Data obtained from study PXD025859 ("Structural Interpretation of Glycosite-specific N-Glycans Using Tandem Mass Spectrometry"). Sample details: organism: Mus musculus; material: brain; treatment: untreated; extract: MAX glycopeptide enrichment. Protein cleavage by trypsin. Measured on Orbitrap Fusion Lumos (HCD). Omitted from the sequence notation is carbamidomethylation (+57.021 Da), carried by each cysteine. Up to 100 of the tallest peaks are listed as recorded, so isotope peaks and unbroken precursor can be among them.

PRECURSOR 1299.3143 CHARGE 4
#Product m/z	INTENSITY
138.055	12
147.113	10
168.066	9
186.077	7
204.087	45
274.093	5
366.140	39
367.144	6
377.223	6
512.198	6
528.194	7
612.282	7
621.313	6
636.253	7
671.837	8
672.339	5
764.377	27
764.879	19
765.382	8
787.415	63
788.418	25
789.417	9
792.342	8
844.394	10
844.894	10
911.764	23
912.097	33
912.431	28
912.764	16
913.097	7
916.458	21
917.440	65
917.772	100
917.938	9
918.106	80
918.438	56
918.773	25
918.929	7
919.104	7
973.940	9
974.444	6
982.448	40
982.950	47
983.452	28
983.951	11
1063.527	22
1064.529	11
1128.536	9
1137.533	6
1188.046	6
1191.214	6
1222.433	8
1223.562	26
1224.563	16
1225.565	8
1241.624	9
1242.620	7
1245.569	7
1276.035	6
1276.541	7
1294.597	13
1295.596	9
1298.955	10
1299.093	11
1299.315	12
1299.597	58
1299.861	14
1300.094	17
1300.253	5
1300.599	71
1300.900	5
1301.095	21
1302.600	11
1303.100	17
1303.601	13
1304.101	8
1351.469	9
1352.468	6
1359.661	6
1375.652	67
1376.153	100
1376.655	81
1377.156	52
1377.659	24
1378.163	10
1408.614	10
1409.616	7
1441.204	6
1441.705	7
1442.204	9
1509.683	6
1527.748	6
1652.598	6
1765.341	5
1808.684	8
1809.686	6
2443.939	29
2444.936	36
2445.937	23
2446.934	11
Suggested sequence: unidentified